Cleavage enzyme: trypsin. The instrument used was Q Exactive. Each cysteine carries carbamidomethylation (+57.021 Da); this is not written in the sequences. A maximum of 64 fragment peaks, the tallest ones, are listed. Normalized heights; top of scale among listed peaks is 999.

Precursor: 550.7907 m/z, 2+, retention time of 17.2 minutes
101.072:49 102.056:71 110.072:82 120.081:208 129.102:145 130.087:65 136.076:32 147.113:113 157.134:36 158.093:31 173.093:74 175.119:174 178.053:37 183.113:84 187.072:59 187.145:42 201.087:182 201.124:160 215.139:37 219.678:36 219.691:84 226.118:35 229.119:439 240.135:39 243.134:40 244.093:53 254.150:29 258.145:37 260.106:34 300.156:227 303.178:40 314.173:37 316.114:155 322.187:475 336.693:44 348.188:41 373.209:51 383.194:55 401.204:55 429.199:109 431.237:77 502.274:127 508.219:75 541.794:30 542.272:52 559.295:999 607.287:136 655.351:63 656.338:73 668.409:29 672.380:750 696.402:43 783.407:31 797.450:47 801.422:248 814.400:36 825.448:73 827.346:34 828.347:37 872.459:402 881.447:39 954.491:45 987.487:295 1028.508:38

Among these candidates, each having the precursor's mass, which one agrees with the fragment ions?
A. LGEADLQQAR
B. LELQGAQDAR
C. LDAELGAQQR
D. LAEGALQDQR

Choose C, LDAELGAQQR.

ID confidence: 0.99
Peak labels:
imm Q	101.072
imm E	102.056
y1-NH3	158.093
int. AE-CO	173.093
y1	175.119
int. DA	187.072
int. AE	201.087
a2	201.124
int. EL-CO	215.139
b2	229.119
int. EL	243.134
b3	300.156
y2	303.178
int. AEL	314.173
int. DAE	316.114
y6(2+)	336.693
a4	401.204
b4	429.199
y3	431.237
y4	502.274
y5	559.295
y6-NH3	655.351
y6	672.380
y7-H2O	783.407
y7	801.422
y8	872.459
y9	987.487
Another precursor seems to contribute: FNAHGDANTIVCNSK, charge 3, m/z 549.92; its peaks: y1 147.113, y3 348.188, y4 508.219, y5 607.287, b8 827.346